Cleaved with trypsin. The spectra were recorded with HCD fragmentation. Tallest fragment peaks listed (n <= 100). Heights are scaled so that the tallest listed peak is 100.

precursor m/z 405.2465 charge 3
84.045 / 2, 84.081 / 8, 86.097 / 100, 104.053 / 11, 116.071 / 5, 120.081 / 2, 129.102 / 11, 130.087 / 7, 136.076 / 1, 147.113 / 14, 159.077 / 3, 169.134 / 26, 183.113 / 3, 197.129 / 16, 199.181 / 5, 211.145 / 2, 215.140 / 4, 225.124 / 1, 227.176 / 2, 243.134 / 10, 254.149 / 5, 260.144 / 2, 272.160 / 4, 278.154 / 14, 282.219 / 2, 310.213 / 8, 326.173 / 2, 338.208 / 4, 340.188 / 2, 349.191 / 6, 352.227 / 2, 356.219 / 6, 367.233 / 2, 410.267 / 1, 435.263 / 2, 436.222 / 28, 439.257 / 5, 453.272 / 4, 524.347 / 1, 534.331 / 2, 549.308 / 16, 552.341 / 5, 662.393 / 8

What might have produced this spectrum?
* ELLPVLISAMK: 99%

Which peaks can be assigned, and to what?
86.097: imm. L/I, 436.222: y4, 169.134: internal PV-CO, 197.129: internal PV, 549.308: y5, 147.113: y1, 278.154: y2, 104.053: imm. M, 129.102: y1-H2O, 243.134: b2, 662.393: y6, 84.081: imm. K-NH3, 310.213: internal LPV, 130.087: y1-NH3, 349.191: y3, 356.219: b3, 552.341: b5, 254.149: internal ISA-H2O, 199.181: internal LL-CO, 215.140: a2, 338.208: b3-H2O, 272.160: internal ISA, 453.272: b4, 159.077: internal SA, 534.331: b5-H2O, 227.176: internal LL, 211.145: internal LP, 260.144: y2-H2O, 435.263: b4-H2O, 84.045: imm. E-H2O, 225.124: b2-H2O, 524.347: a5